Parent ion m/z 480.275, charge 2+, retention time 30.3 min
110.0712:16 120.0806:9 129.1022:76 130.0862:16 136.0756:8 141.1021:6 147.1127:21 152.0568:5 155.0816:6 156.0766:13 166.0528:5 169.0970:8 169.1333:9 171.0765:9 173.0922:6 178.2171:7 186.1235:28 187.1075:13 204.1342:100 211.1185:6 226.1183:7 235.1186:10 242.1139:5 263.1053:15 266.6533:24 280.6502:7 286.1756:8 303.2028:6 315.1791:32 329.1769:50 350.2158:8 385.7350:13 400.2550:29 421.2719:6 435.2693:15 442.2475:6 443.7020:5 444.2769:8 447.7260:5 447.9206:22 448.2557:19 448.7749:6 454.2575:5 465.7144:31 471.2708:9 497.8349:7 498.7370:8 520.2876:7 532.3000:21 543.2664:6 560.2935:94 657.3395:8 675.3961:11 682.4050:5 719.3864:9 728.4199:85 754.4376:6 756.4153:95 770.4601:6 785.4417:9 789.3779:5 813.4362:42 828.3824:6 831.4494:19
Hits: {"ARQGFPVGK": "99%"}
PTMs: none; Stretches of unproven order: A1-F5
Peak labels:
immonium F: 120.0806
y1-H2O: 129.1022
y1-NH3: 130.0862
y1: 147.1127
y2-H2O: 186.1235
y2-NH3: 187.1075
y2: 204.1342
b2-NH3: 211.1185
b5 2+: 280.6502
y3-NH3: 286.1756
y3: 303.2028
b6 2+: 329.1769
y4: 400.2550
precursor-H2O 2+: 471.2708
a5: 532.3000
b5-NH3: 543.2664
b5: 560.2935
a7: 728.4199
b7: 756.4153
a8: 785.4417
b8: 813.4362

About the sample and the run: The sample is from Homo sapiens. Conditions of this sample: extract: HLA-I bound peptides (immunoprecipitation). Measurement was carried out with no protease digestion. The peptide ions were fragmented by HCD; the mass spectrometer was Orbitrap Fusion Lumos.